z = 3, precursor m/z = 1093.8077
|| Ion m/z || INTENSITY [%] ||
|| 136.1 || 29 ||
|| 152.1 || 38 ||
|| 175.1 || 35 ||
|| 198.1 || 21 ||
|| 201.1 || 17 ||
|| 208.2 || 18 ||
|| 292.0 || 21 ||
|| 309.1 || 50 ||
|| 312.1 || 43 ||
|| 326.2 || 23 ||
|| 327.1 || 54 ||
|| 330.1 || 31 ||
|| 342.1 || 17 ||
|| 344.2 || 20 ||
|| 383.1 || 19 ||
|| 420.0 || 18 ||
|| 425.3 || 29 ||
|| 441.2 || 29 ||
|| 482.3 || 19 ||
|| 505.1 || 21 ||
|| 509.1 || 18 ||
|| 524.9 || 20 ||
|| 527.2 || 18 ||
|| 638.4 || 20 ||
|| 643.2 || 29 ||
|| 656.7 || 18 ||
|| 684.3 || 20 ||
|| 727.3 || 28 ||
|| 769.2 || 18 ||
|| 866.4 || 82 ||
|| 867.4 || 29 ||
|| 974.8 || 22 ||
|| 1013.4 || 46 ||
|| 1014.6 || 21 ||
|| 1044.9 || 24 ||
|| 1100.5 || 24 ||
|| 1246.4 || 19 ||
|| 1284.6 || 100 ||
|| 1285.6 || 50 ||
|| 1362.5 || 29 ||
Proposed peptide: not identified
Precursor neutral mass: 3278.401 Da

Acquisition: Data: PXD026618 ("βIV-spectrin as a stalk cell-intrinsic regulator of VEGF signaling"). Origin (species): Mus musculus. Recorded for this sample: material: endothelial cells; extract: phosphopeptide enrichment, TiO2. The instrument was Orbitrap Fusion Lumos. Fragment m/z values are accurate only to about 0.5.